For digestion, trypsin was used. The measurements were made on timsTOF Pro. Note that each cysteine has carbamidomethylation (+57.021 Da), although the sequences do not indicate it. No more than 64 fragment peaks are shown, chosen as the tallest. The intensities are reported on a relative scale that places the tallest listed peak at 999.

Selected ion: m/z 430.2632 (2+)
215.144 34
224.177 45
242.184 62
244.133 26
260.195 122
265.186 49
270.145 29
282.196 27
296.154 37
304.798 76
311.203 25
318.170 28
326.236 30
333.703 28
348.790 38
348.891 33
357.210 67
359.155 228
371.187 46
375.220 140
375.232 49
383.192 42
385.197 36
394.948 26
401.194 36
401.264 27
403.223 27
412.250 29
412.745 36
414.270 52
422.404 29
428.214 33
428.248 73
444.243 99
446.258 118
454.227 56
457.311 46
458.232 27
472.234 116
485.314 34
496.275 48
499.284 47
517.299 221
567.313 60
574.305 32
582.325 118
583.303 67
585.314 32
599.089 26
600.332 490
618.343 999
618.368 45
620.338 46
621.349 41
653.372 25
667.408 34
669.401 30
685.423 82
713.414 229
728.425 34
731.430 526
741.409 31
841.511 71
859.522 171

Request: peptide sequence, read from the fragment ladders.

The precursor at m/z 430.2632, charge 2+, has a neutral mass of 858.512 Da.

Starting from water plus a proton (19.018), the y series reads from the C-terminus:
y2 260.195: +241.177 = a gap that fits K + L/I (order open)
y3 375.220: +115.025 = D
y4 446.258: +71.038 = A
y5 517.299: +71.041 = A
y6 618.343: +101.044 = T
y7 731.430: +113.087 = L/I
Taking the last y ion from MH+ leaves 128.09 = K

We read the b series from the N-terminus, starting from a proton (1.007):
b2 242.184: +241.177 = a gap that fits K + L/I (order open)
b4 414.270: +172.086 = a gap that fits A + T (order open)
b5 485.314: +71.044 = A
b6 600.332: +115.018 = D
b7 713.414: +113.082 = L/I
Last b ion to whole peptide (MH+, less water): 128.09 = K

With a calculated mass of 858.517 Da, KLTAADLK is the matched peptide. The steps do not tell L from I, so the letters chosen there are not shown by the ladders.

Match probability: 99%
Labelled peaks:
y6	618.343
y7	731.430
b6	600.332
b7	713.414
internal TAAD	359.155
y5	517.299
p	859.522
y3	375.220
y2	260.195
y4	446.258
b6-H2O	582.325
a7	685.423
y4-H2O	428.248
b7++	357.210
b6-NH3	583.303
b2	242.184
b4	414.270
y5-H2O	499.284
internal AADL	371.187
a5	457.311
b2-H2O	224.177
b5	485.314